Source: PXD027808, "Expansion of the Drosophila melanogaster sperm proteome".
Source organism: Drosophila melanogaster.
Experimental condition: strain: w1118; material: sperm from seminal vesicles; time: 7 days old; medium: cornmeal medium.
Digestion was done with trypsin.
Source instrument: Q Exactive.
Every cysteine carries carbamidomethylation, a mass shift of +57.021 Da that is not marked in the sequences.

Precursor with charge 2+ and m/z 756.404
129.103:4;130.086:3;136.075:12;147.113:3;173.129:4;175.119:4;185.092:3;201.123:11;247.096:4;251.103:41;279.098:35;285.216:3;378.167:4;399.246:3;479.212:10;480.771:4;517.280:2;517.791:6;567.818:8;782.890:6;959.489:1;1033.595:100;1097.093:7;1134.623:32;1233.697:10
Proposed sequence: N[+0.9840]YVTPSAYLELLK
How sure: 0.80
Fragment assignments:
1033.60 → y9
251.10 → a2
279.10 → b2
1134.62 → y10
136.08 → imm. Y
201.12 → internal VT
479.21 → b4
1233.70 → y11
567.82 → y10++
378.17 → b3
129.10 → y1-H2O
173.13 → internal VT-CO
147.11 → y1
185.09 → internal PS
130.09 → y1-NH3